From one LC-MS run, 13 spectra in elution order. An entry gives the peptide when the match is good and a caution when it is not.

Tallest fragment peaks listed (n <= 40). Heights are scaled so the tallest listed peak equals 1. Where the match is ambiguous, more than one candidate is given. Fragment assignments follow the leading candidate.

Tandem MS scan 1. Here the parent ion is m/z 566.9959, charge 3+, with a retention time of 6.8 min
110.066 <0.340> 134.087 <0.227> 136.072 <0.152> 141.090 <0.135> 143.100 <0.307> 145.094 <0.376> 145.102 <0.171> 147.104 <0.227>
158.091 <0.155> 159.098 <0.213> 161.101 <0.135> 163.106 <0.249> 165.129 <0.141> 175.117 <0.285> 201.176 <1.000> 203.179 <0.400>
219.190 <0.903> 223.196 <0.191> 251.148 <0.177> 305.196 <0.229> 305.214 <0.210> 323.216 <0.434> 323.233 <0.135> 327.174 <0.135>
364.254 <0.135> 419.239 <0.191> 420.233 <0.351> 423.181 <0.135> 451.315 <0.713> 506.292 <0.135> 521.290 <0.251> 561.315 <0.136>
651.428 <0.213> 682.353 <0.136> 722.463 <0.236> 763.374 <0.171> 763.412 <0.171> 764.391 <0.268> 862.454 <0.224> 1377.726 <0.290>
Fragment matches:
| m/z | ion |
|---|---|
| 451.315 | y1 +K[iTRAQ8plex] |
| 651.428 | y3 +SI |
| 722.463 | y4 +A |
| 506.292 | b2 +[iTRAQ8plex]-NS |
| 763.374 | b4 +EQ |
| 862.454 | b5 +V |
Top hit: [iTRAQ8plex]-NSEQVNASIK[iTRAQ8plex] picked at isotope +1 (prob. 0.55) / [iTRAQ8plex]-NSEQVN[Deamidated]ASIK[iTRAQ8plex] (prob. 0.40)

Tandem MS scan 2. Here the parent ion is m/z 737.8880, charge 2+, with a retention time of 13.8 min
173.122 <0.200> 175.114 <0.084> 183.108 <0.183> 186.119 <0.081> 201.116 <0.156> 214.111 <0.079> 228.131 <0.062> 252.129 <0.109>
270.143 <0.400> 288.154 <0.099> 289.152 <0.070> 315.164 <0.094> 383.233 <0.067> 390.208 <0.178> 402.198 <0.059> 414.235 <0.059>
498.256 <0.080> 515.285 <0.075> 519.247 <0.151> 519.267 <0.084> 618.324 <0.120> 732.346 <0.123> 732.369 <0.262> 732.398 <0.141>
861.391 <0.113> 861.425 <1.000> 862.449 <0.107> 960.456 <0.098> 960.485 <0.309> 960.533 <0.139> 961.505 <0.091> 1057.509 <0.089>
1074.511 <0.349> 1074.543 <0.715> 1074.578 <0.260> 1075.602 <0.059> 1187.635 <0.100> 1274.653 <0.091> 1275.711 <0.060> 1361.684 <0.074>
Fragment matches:
| m/z | ion |
|---|---|
| 390.208 | y3 +TNR |
| 519.247 | y4 +E |
| 618.324 | y5 +V |
| 732.369 | y6 +N |
| 861.391 | y7 +E |
| 960.485 | y8 +V |
| 1074.511 | y9 +N |
| 1274.653 | y11 +SI |
| 1361.684 | y12 +S |
| 288.154 | b3 +LSS |
| 515.285 | b5 +IN |
| 1057.509 | y9-NH3 |
| 270.143 | b3-H2O |
| 383.233 | b4-H2O |
| 498.256 | b5-NH3 |
| 402.198 | int(SSIN) |
| 414.235 | int(SINV) |
Top hit: LSSINVENVETNR (prob. 0.99)
Elemental formula: C60H103N19O24
Residues whose order the peaks leave open: T11-R13

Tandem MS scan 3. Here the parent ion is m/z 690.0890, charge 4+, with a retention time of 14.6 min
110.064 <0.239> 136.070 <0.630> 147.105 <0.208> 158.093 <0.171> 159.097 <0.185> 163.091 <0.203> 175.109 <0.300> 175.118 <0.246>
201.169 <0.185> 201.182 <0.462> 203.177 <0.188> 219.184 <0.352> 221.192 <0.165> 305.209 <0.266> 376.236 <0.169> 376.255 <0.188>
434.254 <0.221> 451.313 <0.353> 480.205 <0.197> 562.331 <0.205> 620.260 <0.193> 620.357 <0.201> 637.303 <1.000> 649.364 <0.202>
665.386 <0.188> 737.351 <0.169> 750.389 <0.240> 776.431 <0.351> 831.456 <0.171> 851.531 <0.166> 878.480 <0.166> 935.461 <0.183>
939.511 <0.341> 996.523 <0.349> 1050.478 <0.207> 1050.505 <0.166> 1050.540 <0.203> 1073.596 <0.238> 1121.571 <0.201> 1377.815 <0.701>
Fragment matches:
| m/z | ion |
|---|---|
| 175.118 | y1 +R |
| 637.303 | y5 |
| 750.389 | y6 +I |
| 935.461 | y8 +GQ |
| 1050.505 | y9 +N[Deamidated] |
| 376.255 | b1 +[iTRAQ8plex]-A |
| 776.431 | b5 |
| 939.511 | b6 +Y |
| 996.523 | b7 +G |
| 158.093 | y1-NH3 |
Top hit: [iTRAQ8plex]-ATGNQYGPVDSGNAAN[Deamidated]GQIPSYDR (prob. 0.85) / something unlisted (prob. 0.15)
Elemental formula: C109[13C]7H177N34[15N]O43
Residues whose order the peaks leave open: T2-Q5, P8-A15, G17-Q18, P20-D23

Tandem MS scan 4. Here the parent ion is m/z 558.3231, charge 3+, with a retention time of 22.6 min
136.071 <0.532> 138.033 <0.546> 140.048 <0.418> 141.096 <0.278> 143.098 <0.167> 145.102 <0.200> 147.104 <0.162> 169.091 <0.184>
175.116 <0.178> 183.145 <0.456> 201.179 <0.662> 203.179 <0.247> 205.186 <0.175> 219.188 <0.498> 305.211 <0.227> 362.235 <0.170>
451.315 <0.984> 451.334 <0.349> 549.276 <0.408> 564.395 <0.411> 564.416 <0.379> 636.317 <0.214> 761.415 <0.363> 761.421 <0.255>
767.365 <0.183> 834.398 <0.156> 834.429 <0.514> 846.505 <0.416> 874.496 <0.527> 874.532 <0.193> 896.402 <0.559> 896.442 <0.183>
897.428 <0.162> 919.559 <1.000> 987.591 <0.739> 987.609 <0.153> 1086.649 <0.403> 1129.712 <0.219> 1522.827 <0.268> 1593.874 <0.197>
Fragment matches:
| m/z | ion |
|---|---|
| 451.315 | y1 +K[iTRAQ8plex] |
| 564.395 | y2 +L |
| 549.276 | b2 +[iTRAQ8plex]-ED |
| 636.317 | b3 +S |
| 767.365 | b4 +M |
| 896.402 | b5 +E |
| 305.211 | whole tag |
Top hit: [iTRAQ8plex]-EDSMEVILK[iTRAQ8plex] picked at isotope +1 (prob. 0.99)
Elemental formula: C59[13C]14H126N16[15N]2O23S
Residues whose order the peaks leave open: E1-D2, V6-I7

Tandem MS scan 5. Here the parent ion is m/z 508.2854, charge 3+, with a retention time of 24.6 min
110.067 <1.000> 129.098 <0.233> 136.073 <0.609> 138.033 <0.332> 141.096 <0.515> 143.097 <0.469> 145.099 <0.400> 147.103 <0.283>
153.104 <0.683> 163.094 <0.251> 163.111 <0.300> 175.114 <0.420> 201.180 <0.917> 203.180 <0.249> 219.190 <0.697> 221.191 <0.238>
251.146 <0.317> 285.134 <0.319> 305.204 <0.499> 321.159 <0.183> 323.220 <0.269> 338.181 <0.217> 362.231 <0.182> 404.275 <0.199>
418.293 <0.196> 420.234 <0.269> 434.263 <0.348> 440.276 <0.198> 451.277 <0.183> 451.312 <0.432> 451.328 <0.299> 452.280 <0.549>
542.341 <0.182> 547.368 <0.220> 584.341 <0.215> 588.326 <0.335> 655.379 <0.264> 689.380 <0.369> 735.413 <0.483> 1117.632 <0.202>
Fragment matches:
| m/z | ion |
|---|---|
| 338.181 | y2 +YR |
| 588.326 | y4 +HL |
| 689.380 | b4 |
| 321.159 | y2-NH3 |
Top hit: [iTRAQ8plex]-PASEVFHLYR (prob. 0.45) / something unlisted (prob. 0.55)

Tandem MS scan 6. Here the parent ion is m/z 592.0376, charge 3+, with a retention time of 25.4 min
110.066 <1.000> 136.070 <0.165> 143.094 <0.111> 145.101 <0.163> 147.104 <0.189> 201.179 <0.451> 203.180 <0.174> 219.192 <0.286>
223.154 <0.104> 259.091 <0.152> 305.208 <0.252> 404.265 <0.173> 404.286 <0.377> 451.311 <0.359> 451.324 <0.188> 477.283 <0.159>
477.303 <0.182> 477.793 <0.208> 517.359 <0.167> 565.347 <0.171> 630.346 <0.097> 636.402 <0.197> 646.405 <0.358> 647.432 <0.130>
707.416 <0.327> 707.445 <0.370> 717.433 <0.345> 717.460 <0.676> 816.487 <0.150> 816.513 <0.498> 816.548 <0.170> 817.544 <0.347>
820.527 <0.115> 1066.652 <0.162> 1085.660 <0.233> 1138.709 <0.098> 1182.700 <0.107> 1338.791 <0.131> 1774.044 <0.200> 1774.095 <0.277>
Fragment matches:
| m/z | ion |
|---|---|
| 451.324 | y1 +K[iTRAQ8plex] |
| 636.402 | y3 +AN |
| 707.445 | y4 +A |
| 820.527 | y5 +I |
| 404.286 | b1 +[iTRAQ8plex]-V |
| 517.359 | b2 +L |
| 646.405 | b3 +E |
| 717.433 | b4 +A |
| 816.513 | b5 +V |
| 477.283 | b6^2+ +H |
| 1066.652 | b7 +I |
Top hit: [iTRAQ8plex]-VLEAVHIAANK[iTRAQ8plex] picked at isotope +1 (prob. 0.99)
Elemental formula: C66[13C]14H137N21[15N]2O21
Residues whose order the peaks leave open: A9-N10

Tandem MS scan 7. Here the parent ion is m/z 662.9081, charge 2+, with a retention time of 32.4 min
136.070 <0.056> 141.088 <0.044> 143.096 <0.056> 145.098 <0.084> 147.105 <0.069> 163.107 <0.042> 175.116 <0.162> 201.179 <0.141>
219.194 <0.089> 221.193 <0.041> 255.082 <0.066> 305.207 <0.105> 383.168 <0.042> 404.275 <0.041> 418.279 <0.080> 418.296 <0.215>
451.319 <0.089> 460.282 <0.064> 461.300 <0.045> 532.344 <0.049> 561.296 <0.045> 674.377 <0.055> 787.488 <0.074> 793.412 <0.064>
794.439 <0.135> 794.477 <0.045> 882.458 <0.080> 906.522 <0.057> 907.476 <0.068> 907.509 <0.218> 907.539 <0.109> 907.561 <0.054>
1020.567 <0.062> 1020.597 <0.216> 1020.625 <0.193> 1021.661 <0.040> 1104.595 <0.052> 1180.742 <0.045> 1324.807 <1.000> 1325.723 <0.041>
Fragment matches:
| m/z | ion |
|---|---|
| 175.116 | y1 +R |
| 460.282 | y4 +TAI |
| 793.412 | y7 +GFE |
| 906.522 | y8 +I |
| 418.296 | b1 +[iTRAQ8plex]-I |
| 305.207 | whole tag |
Top hit: [iTRAQ8plex]-IIGFETAIR picked at isotope +1 (prob. 0.75) / something unlisted (prob. 0.25)

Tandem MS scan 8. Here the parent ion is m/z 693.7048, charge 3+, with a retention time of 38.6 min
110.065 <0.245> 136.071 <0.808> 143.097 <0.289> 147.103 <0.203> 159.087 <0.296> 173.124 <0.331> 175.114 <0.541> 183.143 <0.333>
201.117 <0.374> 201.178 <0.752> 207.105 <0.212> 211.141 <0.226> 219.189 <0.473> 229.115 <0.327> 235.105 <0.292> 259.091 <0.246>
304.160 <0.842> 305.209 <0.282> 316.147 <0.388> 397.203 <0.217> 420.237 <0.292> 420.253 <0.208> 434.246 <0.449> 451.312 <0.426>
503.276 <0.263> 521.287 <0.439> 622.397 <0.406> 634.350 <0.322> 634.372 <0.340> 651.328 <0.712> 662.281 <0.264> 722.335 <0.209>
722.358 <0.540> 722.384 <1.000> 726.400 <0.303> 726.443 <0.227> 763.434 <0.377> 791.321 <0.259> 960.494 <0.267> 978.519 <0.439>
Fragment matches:
| m/z | ion |
|---|---|
| 726.400 | y6 |
| 960.494 | y8 +AY |
| 420.237 | b1 +[iTRAQ8plex]-D |
| 651.328 | b4 +SSG |
| 722.358 | b5 +A |
| 305.209 | whole tag |
Top hit: [iTRAQ8plex]-DSSGAPLADAYGLLMHR picked at isotope +1 (prob. 0.85) / something unlisted (prob. 0.15)
Elemental formula: C83[13C]7H144N25[15N]O28S
Residues whose order the peaks leave open: S2-G4, P6-D9, A10-Y11, G12-R17

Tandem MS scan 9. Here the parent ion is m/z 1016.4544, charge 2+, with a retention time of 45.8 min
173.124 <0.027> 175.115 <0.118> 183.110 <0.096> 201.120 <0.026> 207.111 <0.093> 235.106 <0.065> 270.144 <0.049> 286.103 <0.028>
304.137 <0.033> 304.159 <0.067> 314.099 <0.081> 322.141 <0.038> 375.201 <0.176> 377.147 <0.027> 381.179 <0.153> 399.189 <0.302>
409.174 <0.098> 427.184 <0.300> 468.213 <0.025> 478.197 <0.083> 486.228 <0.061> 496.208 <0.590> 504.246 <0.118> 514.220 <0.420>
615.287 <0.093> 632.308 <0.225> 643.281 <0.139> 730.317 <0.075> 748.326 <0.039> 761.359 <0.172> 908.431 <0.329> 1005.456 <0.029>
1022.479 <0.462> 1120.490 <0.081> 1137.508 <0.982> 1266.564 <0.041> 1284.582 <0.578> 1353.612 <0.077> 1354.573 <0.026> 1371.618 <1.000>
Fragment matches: nothing assigned
Top hit: unknown

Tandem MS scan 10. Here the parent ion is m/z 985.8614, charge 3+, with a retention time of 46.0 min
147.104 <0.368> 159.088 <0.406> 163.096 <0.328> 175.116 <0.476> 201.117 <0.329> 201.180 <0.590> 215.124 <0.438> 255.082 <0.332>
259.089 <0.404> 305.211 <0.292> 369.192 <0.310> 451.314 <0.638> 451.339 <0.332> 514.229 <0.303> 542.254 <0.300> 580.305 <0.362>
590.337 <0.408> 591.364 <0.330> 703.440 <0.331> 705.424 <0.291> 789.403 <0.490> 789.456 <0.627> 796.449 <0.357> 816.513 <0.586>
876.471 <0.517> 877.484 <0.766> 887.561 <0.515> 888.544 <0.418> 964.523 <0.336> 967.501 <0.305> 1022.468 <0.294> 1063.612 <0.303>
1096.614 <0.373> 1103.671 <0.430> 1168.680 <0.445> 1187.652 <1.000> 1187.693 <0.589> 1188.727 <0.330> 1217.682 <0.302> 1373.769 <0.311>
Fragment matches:
| m/z | ion |
|---|---|
| 175.116 | y1 +R |
| 876.471 | y8 |
| 1187.652 | y11 +PTL |
| 590.337 | b3 +[iTRAQ8plex]-DAV |
| 703.440 | b4 +L |
| 816.513 | b5 +L |
| 887.561 | b6 +A |
| 1217.682 | b9 +SQD |
Top hit: [iTRAQ8plex]-DAVLLASQDM[Oxidation]SEWPTLSPLPSYGR picked at isotope +2 (prob. 0.65) / [iTRAQ8plex]-DAVLLASQDMSEW[Oxidation]PTLSPLPSYGR picked at isotope +2 (prob. 0.15) / something unlisted (prob. 0.20)

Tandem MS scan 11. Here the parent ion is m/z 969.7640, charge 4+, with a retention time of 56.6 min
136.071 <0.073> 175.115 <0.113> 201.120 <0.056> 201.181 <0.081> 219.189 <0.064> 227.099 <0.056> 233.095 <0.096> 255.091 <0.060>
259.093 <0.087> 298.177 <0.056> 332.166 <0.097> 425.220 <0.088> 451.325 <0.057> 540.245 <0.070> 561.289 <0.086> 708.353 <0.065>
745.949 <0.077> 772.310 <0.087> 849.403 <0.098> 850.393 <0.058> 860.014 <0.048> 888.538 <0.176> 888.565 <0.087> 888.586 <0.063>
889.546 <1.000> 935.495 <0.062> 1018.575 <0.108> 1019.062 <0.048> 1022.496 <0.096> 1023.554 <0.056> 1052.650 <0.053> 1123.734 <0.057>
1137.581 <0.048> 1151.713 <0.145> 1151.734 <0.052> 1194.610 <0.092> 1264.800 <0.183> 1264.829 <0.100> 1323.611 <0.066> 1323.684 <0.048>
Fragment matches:
| m/z | ion |
|---|---|
| 561.289 | y4 |
| 708.353 | y5 +F |
| 935.495 | y7 +NL |
| 1022.496 | y8 +S |
| 1323.611 | y11 +EGN[Deamidated] |
| 1052.650 | b3 +[iTRAQ8plex]-K[iTRAQ8plex]EW |
| 1151.713 | b4 +V |
| 1264.800 | b5 +L |
| 745.949 | b7^2+ +PE |
| 860.014 | b9^2+ +ID |
Top hit: [iTRAQ8plex]-K[iTRAQ8plex]EWVLPEIDSDDIVSAFEGN[Deamidated]SNLFWAER (prob. 0.45) / [iTRAQ8plex]-K[iTRAQ8plex]EWVLPEIDSDDIVSAFEGNSNLFWAER picked at isotope +1 (prob. 0.25) / [iTRAQ8plex]-K[iTRAQ8plex]EWVLPEIDSDDIVSAFEGNSN[Deamidated]LFWAER (prob. 0.15)

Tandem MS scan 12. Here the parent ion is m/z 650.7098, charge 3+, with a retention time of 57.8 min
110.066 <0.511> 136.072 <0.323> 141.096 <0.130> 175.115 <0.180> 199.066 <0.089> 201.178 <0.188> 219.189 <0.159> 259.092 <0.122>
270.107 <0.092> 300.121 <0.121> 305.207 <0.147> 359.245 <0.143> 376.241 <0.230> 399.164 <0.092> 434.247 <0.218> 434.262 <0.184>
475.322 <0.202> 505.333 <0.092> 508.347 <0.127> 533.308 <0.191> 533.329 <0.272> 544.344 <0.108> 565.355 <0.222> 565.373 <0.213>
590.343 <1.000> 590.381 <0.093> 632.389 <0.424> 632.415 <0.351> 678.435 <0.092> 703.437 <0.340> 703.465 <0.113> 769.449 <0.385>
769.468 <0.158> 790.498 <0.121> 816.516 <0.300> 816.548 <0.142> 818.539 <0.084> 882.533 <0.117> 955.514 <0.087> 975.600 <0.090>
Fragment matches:
| m/z | ion |
|---|---|
| 359.245 | y3 +AIR |
| 434.262 | b1 +[iTRAQ8plex]-E |
| 533.329 | b2 +V |
| 632.389 | b3 +V |
| 769.449 | b4 +H |
| 882.533 | b5 +L |
| 505.333 | a2 |
Top hit: [iTRAQ8plex]-EVVHLIMTTFDAIR picked at isotope +1 (prob. 0.65) / something unlisted (prob. 0.35)

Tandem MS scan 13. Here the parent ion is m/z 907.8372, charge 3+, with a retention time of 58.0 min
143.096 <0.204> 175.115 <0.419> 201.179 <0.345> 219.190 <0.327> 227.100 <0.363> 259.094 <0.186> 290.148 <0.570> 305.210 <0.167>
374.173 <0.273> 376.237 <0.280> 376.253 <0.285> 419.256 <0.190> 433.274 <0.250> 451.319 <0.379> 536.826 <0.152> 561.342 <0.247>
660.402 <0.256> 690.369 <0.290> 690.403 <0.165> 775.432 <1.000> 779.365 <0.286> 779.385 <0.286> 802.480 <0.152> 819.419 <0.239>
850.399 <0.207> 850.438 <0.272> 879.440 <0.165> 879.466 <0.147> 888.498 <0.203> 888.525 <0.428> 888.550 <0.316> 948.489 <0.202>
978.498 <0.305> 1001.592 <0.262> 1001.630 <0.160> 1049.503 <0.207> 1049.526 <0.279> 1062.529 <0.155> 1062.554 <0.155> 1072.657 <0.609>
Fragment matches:
| m/z | ion |
|---|---|
| 451.319 | y1 +K[iTRAQ8plex] |
| 433.274 | b1 +[iTRAQ8plex]-Q |
| 660.402 | b3 +NL |
| 802.480 | b5 +AA |
| 305.210 | whole tag |
Top hit: [iTRAQ8plex]-QNLAATFVNAFVNAGFGQDK[iTRAQ8plex] picked at isotope +1 (prob. 0.20) / [iTRAQ8plex]-QNLAATFVN[Deamidated]AFVNAGFGQDK[iTRAQ8plex] (prob. 0.05) / [iTRAQ8plex]-QNLAATFVNAFVN[Deamidated]AGFGQDK[iTRAQ8plex] (prob. 0.05) / something unlisted (prob. 0.70)

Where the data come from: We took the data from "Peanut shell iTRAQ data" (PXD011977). Derived from Arachis hypogaea. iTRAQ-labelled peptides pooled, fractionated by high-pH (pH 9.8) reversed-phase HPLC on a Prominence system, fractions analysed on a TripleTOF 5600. Recorded for this sample: run type: fraction series; material: shell; extract: high-pH reversed-phase peptide fraction; itraq channels: mixed treatment conditions. Cleaved with trypsin. Source instrument: TripleTOF 5600.